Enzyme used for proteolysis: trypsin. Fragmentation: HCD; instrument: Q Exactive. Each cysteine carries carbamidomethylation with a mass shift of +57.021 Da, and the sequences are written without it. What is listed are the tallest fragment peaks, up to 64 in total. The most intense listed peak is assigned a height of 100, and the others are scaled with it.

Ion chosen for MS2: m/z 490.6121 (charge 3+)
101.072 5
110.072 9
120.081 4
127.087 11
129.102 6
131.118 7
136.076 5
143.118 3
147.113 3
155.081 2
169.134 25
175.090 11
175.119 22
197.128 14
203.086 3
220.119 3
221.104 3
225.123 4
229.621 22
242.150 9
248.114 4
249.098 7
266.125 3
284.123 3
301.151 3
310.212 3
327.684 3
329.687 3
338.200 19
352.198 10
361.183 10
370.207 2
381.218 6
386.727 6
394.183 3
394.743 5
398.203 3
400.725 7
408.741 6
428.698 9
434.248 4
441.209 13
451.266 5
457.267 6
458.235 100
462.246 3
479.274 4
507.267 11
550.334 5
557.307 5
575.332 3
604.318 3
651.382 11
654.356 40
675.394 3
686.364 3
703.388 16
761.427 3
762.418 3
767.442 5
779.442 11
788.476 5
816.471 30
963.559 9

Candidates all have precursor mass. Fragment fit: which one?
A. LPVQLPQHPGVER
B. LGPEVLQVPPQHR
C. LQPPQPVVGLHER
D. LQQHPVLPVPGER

D. Series b and y, matched ions: 4 for A, 1 for B, 2 for C and 18 for D.

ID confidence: secure, 99%
What each peak is: immonium Q = 101.072, immonium H = 110.072, int PG-28 = 127.087, int PG = 155.081, int PV-28 = 169.134, y(1) = 175.119, int PV = 197.128, b(2)-17 = 225.123, y(4)^2 = 229.621, b(2) = 242.150, int QH = 266.125, int PGE = 284.123, int PVL = 310.212, y(6)^2 = 327.684, b(6)^2 = 352.198, y(3) = 361.183, b(3) = 370.207, int QQH = 394.183, b(7)^2 = 408.741, y(4)-17 = 441.209, b(8)^2 = 457.267, y(4) = 458.235, int QHPV = 462.246, a(4) = 479.274, b(4) = 507.267, y(5) = 557.307, b(5) = 604.318, y(6) = 654.356, a(6) = 675.394, b(6)-17 = 686.364, b(6) = 703.388, y(7) = 767.442, a(7) = 788.476, b(7) = 816.471, y(9) = 963.559